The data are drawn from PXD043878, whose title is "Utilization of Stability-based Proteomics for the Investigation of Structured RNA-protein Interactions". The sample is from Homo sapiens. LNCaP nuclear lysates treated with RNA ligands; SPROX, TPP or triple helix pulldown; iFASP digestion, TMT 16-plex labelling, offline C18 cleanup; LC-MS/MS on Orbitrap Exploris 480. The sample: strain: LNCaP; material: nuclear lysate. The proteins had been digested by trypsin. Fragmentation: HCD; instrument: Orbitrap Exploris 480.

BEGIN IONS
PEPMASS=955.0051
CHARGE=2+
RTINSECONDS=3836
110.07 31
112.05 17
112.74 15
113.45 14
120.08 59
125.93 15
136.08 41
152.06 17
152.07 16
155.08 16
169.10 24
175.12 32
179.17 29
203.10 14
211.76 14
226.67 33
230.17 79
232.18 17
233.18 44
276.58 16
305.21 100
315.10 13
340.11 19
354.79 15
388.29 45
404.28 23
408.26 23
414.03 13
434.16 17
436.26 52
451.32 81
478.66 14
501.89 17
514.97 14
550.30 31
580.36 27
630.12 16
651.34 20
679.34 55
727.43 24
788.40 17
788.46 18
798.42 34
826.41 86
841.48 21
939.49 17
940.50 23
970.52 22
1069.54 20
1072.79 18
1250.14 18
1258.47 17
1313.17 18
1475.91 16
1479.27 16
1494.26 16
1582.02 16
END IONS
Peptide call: [TMTpro]-MNEFLENFEK[TMTpro]
Probability: 0.99
Modified residues: a TMTpro tag on the N-terminus and a TMTpro tag on K10
Intensity explained: 42%
Bond coverage: 9 of 9
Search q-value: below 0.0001
From protein: Protein NipSnap homolog 3A (NIPSNAP3A, Q9UFN0)
Residues: 49-58
Taxon: Homo sapiens
Neutral mass: 1907.996 Da
Peak labels:
imm. F: 120.08
intact tag: 305.21
a1: 408.26
b1: 436.26
y1: 451.32
b2: 550.30
y2: 580.36
a3: 651.34
b3: 679.34
y3: 727.43
a4: 798.42
b4: 826.41
y4: 841.48
b5: 939.49
y5: 970.52